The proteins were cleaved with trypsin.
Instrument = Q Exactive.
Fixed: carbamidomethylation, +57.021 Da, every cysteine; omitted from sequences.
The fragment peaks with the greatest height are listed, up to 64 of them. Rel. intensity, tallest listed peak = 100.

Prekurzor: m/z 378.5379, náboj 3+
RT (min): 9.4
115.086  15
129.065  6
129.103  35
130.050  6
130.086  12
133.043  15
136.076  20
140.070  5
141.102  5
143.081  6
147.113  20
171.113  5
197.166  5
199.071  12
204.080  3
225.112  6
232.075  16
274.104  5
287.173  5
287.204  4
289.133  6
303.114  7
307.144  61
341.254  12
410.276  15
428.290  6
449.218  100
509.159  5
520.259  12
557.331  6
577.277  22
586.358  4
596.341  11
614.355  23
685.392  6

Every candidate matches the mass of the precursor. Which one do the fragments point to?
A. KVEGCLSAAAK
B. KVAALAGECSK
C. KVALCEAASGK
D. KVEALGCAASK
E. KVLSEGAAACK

E, namely KVLSEGAAACK.

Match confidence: 99%
Peak identities: 147.113 (y(1)); 307.144 (y(2)); 449.218 (y(4)); 225.112 (y(4)++); 520.259 (y(5)); 577.277 (y(6)); 341.254 (b(3)); 428.290 (b(4)); 557.331 (b(5)); 614.355 (b(6)); 685.392 (b(7)); 129.103 (y(1)-H2O); 130.086 (y(1)-NH3); 289.133 (y(2)-H2O); 410.276 (b(4)-H2O); 596.341 (b(6)-H2O); 586.358 (a(6)); 115.086 (internal AA-CO); 129.065 (internal GA); 143.081 (internal AA); 204.080 (internal AC-CO); 232.075 (internal AC); 274.104 (internal SEG); 303.114 (internal AAC); 133.043 (immonium C(cam))